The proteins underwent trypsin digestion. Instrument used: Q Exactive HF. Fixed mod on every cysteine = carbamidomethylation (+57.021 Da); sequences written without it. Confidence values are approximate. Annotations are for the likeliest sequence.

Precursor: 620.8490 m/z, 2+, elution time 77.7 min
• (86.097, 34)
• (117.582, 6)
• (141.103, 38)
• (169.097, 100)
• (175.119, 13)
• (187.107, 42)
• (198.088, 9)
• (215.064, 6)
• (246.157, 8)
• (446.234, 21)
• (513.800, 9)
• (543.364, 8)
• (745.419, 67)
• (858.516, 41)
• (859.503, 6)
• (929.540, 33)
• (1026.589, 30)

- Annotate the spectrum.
  175.119 y1 +R
543.364 y5
745.419 y7 +SD
929.540 y9 +AI
1026.589 y10 +P
513.800 y10^2
187.107 a2
141.103 internal PA-CO
169.097 internal PA
86.097 imm(L/I)

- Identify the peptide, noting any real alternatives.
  {"DVPAISDVAVVR": 0.99}

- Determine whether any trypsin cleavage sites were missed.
  No missed cleavages.

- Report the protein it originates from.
  UDP-N-acetylglucosamine 1-carboxyvinyltransferase (murA, A0ACD4B1I0, Microbacterium maritypicum), residues 60 to 71.